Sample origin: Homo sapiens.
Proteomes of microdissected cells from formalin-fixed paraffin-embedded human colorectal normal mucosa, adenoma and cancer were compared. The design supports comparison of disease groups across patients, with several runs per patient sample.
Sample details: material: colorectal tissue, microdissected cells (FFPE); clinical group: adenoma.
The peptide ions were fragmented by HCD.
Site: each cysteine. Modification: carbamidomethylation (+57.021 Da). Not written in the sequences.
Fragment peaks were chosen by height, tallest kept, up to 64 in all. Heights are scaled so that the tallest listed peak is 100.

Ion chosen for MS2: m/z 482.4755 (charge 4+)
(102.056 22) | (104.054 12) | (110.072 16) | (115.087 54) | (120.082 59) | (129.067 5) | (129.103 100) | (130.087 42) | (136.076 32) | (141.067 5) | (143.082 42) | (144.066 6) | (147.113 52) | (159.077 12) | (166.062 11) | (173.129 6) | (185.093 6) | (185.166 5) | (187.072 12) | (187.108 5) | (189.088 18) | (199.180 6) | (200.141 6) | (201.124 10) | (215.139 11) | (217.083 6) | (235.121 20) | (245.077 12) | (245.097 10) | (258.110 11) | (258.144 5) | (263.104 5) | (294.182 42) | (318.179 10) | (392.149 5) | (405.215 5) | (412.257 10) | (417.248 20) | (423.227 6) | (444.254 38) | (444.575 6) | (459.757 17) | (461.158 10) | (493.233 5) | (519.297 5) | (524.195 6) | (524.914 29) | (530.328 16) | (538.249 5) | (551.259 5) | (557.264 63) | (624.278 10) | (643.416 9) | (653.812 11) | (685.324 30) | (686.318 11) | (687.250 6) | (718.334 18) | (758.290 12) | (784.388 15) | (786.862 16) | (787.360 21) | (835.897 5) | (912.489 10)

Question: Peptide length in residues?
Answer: It contains 16 residues.

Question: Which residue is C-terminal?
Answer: The residue is lysine (K).

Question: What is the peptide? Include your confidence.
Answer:
* AADPHECYAKVFDEFK, 99%

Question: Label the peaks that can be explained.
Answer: {"y(1)": 147.113, "y(2)": 294.182, "y(3)": 423.227, "y(4)": 538.249, "y(5)": 685.324, "y(6)": 784.388, "y(7)": 912.489, "y(10)^2": 653.812, "y(11)^2": 718.334, "y(12)^2": 786.862, "y(12)^3": 524.914, "y(13)^3": 557.264, "b(2)": 143.082, "b(3)": 258.110, "y(1)-H2O": 129.103, "y(1)-NH3": 130.087, "y(3)-H2O": 405.215, "b(12)-H2O^2": 686.318, "a(2)": 115.087, "internal-AD-CO": 159.077, "internal-AD": 187.072, "internal-AK": 200.141, "internal-DE-CO": 217.083, "internal-PH": 235.121, "internal-DE": 245.077, "internal-FD": 263.104, "internal-FDE": 392.149, "internal-PHEC": 524.195, "immonium E": 102.056, "immonium H": 110.072, "immonium F": 120.082, "immonium Y": 136.076, "y(12)^2 iso1": 787.360}

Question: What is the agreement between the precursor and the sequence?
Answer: Theoretical m/z = 482.4727, thus error = +5.7 ppm.